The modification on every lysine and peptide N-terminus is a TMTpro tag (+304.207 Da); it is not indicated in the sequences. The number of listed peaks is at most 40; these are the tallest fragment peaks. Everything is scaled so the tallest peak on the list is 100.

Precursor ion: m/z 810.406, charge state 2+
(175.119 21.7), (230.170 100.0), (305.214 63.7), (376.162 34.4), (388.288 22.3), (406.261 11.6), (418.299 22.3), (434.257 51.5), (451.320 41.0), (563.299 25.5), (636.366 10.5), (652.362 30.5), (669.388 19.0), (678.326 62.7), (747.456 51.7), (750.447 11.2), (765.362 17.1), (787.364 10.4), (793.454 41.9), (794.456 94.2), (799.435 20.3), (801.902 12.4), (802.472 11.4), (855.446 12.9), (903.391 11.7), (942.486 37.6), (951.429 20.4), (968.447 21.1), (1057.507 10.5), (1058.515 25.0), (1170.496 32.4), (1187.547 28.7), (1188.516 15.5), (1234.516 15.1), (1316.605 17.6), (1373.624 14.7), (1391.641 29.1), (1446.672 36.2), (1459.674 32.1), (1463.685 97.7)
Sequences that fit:
1. EEDSGEW(diox)K	probable, 90%
Elemental formula: C57[13C]14H108N12[15N]4O26 | Theoretical neutral mass: 1618.7972 Da | Bonds covered: 6 of 7 | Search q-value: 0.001 | Measured neutral mass: 1618.797 Da | Order not shown by the fragments: G5-E6
Labelled peaks:
(175.119 21.7) ?, (230.170 100.0) ?, (305.214 63.7) cleaved tag, (376.162 34.4) ?, (388.288 22.3) ?, (406.261 11.6) a1, (418.299 22.3) ?, (434.257 51.5) b1, (451.320 41.0) y1, (563.299 25.5) b2, (636.366 10.5) ?, (652.362 30.5) y2-NH3, (669.388 19.0) y2, (678.326 62.7) b3, (747.456 51.7) ?, (750.447 11.2) ?, (765.362 17.1) b4, (787.364 10.4) ?, (793.454 41.9) ?, (794.456 94.2) ?, (799.435 20.3) ?, (801.902 12.4) ?, (802.472 11.4) ?, (855.446 12.9) y4, (903.391 11.7) ?, (942.486 37.6) y5, (951.429 20.4) b6, (968.447 21.1) ?, (1057.507 10.5) y6, (1058.515 25.0) ?, (1170.496 32.4) ?, (1187.547 28.7) ?, (1188.516 15.5) ?, (1234.516 15.1) ?, (1316.605 17.6) ?, (1373.624 14.7) ?, (1391.641 29.1) ?, (1446.672 36.2) ?, (1459.674 32.1) ?, (1463.685 97.7) ?

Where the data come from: Taxon: Mus musculus. Conditions of this sample: strain: C57BL/6J; genotype: wild type; mixed in run: ages 6, 15, 24 and 30 months. Proteins were digested with trypsin. Recorded on Orbitrap Fusion Lumos.